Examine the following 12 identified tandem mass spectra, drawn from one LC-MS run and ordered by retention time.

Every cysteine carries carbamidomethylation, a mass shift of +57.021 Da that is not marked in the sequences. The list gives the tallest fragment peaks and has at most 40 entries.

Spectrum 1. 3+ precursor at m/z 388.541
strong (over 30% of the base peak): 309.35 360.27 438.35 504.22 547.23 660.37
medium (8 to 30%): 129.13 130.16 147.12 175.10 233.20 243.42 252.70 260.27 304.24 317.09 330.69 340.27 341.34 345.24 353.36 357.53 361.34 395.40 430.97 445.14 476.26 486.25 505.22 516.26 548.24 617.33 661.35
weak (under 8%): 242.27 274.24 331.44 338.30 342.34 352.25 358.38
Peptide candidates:
1. KFEAALEAER [99%]
Assigned peaks:
175.10  y1
252.70  y4²⁺
274.24  b5²⁺
304.24  y2
309.35  y5²⁺
330.69  b6²⁺
395.40  b7²⁺
430.97  b8²⁺
476.26  b4
486.25  y4-H2O or b9-H2O²⁺
504.22  y4
505.22  y4 isotope
547.23  b5
548.24  b5 isotope
617.33  y5
660.37  b6
661.35  b6 isotope

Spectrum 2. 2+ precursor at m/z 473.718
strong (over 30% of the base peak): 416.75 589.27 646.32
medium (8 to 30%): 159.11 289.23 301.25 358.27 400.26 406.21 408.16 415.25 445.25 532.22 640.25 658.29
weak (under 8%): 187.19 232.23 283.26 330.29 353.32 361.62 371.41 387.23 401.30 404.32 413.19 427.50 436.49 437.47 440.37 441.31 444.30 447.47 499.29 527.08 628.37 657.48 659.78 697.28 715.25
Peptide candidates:
1. GGWGGGWGGR [99%]
Assigned peaks:
159.11  imm. W
232.23  y2
283.26  b3-H2O
289.23  y3
301.25  b3
330.29  a4
358.27  b4
387.23  a5
415.25  b5
416.75  y8²⁺
444.30  a6
445.25  y9²⁺
532.22  y5
589.27  y6
628.37  y7-H2O
640.25  b7-H2O
646.32  y7
658.29  b7
697.28  b8-H2O
715.25  b8

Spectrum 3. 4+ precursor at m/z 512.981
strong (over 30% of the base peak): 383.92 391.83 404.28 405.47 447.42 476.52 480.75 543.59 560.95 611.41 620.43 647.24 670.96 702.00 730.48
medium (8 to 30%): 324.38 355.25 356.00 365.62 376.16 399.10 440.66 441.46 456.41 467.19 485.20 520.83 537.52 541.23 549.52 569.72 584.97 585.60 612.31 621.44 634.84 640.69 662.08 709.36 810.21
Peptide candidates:
1. [Acetyl]-SHHWGYTEENGPAHWAK [99%]
Assigned peaks:
324.38  b5²⁺
355.25  y6²⁺
376.16  a3
383.92  y7²⁺
404.28  y3
440.66  y8²⁺
456.41  b7²⁺
520.83  b8²⁺
541.23  y4
549.52  y14³⁺ or b14³⁺
569.72  y10²⁺
585.60  b9²⁺
611.41  b15³⁺ or y11-H2O²⁺
620.43  y11²⁺
647.24  b5
670.96  b11²⁺
702.00  y12²⁺
709.36  y6
730.48  y13²⁺
810.21  b6

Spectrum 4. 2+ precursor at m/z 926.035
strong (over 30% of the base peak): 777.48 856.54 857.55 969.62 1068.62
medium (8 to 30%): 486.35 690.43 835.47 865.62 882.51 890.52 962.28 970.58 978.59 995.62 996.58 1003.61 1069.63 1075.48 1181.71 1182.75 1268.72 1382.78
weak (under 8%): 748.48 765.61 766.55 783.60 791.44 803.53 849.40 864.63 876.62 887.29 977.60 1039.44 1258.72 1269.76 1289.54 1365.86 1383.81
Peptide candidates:
1. VGAIQNSIVIPTTAPIEK [90%]
Assigned peaks:
486.35  y4
766.55  b8-NH3
783.60  b8
803.53  y15-H2O²⁺
856.54  y8
857.55  y8 isotope
864.63  b9-H2O
876.62  y17²⁺
882.51  b9
969.62  y9
970.58  y9 isotope
977.60  b10-H2O
978.59  b10-NH3
995.62  b10
996.58  b10 isotope
1068.62  y10
1069.63  y10 isotope
1181.71  y11
1182.75  y11 isotope
1268.72  y12
1269.76  y12 isotope
1382.78  y13
1383.81  y13 isotope

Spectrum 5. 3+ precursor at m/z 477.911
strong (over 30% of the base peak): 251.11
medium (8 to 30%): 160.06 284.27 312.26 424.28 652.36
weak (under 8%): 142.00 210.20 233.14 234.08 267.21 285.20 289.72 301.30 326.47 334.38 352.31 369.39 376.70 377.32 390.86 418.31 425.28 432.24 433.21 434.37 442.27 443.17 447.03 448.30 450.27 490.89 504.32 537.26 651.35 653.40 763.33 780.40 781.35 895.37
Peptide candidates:
1. FKDIFEDLYNK [99%]
Assigned peaks:
390.86  b6²⁺
424.28  y3
425.28  y3 isotope
448.30  b7²⁺
504.32  b4
537.26  y4
651.35  b5
652.36  y5
653.40  y5 isotope
780.40  b6
781.35  y6
895.37  b7

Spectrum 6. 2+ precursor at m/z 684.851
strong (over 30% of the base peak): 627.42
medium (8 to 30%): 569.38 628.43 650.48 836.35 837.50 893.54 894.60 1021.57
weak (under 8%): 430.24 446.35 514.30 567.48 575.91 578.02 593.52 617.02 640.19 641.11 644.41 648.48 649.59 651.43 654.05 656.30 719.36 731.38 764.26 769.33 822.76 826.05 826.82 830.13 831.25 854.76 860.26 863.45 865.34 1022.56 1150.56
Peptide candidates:
1. AFEQGWGFVVTK [99%]
Assigned peaks:
446.35  y4
575.91  y10²⁺
593.52  y5
650.48  y6
651.43  y6 isotope
719.36  b6
836.35  y7
837.50  y7 isotope
893.54  y8
894.60  y8 isotope
1021.57  y9
1150.56  y10

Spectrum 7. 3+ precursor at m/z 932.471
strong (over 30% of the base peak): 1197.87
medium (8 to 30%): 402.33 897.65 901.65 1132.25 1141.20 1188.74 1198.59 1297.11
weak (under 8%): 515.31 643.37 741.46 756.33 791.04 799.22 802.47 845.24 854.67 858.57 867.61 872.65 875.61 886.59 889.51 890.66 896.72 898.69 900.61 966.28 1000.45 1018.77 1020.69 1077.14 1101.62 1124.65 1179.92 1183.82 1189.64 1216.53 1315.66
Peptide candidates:
1. GLSEHTVEIASDQIVDTDELQIPTGK [90%]
Assigned peaks:
402.33  y4
515.31  y5
643.37  y6
756.33  y7
867.61  y8-H2O
966.28  b9
1000.45  y9
1020.69  b19²⁺
1101.62  y10
1124.65  b11
1132.25  b21-H2O²⁺
1141.20  b21²⁺
1188.74  b22-H2O²⁺
1197.87  b22²⁺
1198.59  y11-H2O
1216.53  y11
1297.11  b24²⁺
1315.66  y12

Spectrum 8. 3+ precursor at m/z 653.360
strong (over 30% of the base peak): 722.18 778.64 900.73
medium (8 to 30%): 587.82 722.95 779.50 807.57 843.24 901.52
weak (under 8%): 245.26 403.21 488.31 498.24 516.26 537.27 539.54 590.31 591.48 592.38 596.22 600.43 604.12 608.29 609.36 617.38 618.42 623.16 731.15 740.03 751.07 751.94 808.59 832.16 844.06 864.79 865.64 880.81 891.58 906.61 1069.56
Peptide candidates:
1. SADELPYLYVPLHTVIK [99%]
Assigned peaks:
403.21  b4
498.24  b5-H2O
516.26  b5
722.18  y12²⁺
778.64  y13²⁺
807.57  y7
808.59  y7 isotope
843.24  y14²⁺
900.73  y15²⁺
1069.56  y9

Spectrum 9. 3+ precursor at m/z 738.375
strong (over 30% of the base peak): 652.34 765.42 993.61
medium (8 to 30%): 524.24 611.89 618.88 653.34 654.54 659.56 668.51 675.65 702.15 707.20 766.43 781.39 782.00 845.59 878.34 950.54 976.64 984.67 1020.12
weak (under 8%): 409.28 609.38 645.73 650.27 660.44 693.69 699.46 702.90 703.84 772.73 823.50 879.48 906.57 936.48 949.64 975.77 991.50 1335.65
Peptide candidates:
1. VQSSGFTKEEELLLQDFSR [99%]
Assigned peaks:
409.28  y3
524.24  y4
611.89  b11²⁺
652.34  y5
653.34  y5 isotope
659.56  b12-H2O²⁺
668.51  b12²⁺
707.20  b7
765.42  y6
766.43  y6 isotope
781.39  b14²⁺
845.59  b15²⁺
878.34  y7 or y14²⁺
906.57  y15²⁺
976.64  b17²⁺
984.67  y17-H2O²⁺
991.50  y8
993.61  y17²⁺
1020.12  b18²⁺
1335.65  b12

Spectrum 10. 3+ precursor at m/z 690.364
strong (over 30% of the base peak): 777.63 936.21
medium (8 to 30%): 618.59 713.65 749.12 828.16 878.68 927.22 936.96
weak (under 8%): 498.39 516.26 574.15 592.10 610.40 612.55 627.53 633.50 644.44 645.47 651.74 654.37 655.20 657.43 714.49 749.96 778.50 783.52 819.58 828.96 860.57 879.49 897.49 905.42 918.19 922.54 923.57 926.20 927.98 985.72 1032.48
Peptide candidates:
1. VVDTTGAGDAFIGALAHNLAR [99%]
Assigned peaks:
498.39  b5-H2O
592.10  y11²⁺
610.40  y5
618.59  y19-H2O³⁺ or y12-H2O²⁺
627.53  y12²⁺
644.44  b7
713.65  y14²⁺
749.12  y15²⁺
777.63  y16²⁺
828.16  y17²⁺
878.68  y18²⁺
922.54  y9
927.22  y19-H2O²⁺
936.21  y19²⁺
985.72  y20²⁺

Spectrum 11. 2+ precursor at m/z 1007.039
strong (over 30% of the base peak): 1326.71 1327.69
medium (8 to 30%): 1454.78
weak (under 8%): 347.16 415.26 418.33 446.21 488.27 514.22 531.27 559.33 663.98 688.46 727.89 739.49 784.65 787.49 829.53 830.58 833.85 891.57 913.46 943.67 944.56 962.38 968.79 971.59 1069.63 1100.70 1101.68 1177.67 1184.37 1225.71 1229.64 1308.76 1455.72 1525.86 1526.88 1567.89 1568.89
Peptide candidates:
1. CADVLKPEGVDLIDVLTR [99%]
Assigned peaks:
347.16  b3
418.33  a4
446.21  b4
488.27  y4
559.33  b5
663.98  y12²⁺
727.89  y13²⁺
829.53  y7
830.58  y7 isotope
891.57  y16²⁺
913.46  b8
944.56  y8
1069.63  b10
1100.70  y10
1101.68  y10 isotope
1229.64  y11
1308.76  y12-H2O
1326.71  y12
1327.69  y12 isotope
1454.78  y13
1455.72  y13 isotope
1525.86  b14
1526.88  b14 isotope
1567.89  y14
1568.89  y14 isotope

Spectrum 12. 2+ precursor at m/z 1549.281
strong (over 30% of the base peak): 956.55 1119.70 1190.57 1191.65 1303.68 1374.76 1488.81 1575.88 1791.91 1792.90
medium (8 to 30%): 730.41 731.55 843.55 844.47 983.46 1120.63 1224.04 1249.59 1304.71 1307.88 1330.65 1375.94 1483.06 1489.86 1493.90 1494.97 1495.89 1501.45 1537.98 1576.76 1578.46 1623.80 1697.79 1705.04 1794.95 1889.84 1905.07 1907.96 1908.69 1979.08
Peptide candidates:
1. VPAFETAEGQYLSESNAIAYLLANEQLR [90%]
Assigned peaks:
730.41  y6
843.55  y7
844.47  y7 isotope
956.55  y8
1119.70  y9
1120.63  y9 isotope
1190.57  y10
1191.65  y10 isotope
1303.68  y11
1304.71  y11 isotope
1374.76  y12
1375.94  y12 isotope
1488.81  y13
1489.86  y13 isotope
1575.88  y14
1576.76  y14 isotope
1705.04  y15
1791.91  y16
1792.90  y16 isotope
1794.95  b17
1889.84  b18-H2O
1905.07  y17
1907.96  b18
1979.08  b19

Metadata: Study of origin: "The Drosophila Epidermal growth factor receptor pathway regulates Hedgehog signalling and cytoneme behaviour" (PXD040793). Organism(s): Drosophila melanogaster. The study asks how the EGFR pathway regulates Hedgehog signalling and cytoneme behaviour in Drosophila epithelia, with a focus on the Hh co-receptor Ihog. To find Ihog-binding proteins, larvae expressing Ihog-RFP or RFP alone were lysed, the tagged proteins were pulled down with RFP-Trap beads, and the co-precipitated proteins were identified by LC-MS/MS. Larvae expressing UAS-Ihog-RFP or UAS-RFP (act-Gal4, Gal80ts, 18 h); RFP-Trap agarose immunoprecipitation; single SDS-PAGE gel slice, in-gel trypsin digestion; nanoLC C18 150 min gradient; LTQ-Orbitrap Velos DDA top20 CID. Sample conditions: material: whole larvae; genotype: act-Gal4, Gal80ts > UAS-Ihog-RFP; treatment: RFP-Trap pull-down of Ihog-RFP; time: 18 h transgene expression; extract: RFP-Trap immunoprecipitate. Proteins were proteolysed with trypsin. Data were collected with CID fragmentation on LTQ Orbitrap Velos. Low-resolution MS/MS; allow 0.5 m/z on fragment masses.